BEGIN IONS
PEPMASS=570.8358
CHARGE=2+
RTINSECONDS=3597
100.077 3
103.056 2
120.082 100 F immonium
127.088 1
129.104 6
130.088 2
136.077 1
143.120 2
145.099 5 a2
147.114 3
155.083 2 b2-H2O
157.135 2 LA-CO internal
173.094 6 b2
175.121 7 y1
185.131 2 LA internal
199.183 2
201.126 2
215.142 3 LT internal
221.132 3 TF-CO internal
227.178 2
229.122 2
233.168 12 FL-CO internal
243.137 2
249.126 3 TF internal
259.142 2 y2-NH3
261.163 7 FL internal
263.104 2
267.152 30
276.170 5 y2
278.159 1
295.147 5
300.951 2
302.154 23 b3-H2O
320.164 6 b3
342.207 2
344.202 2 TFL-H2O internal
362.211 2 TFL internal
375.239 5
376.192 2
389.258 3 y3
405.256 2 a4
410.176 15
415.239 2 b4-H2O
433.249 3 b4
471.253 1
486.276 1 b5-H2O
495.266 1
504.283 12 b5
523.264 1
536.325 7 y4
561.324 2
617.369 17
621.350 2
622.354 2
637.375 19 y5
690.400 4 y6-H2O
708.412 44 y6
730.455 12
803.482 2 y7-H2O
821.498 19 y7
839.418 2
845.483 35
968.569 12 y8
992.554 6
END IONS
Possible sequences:
#1 ATFLATFLTR (prob. 0.99)
Elemental formula: C54H85N13O14 | Mass error: +20.3 ppm | Explained intensity: 64% | Backbone bonds with an ion: 8 of 9 | Specificity: one end was not made by the enzyme | Residues whose order the peaks leave open: A1-T2

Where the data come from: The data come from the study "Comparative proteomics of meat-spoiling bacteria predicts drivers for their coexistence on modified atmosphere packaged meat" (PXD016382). Experimental condition: material: bacterial cells; medium: meat simulation medium; time: exponential growth phase. Proteolytic enzyme: trypsin. The spectra come from Q Exactive HF-X, and fragmentation was by HCD.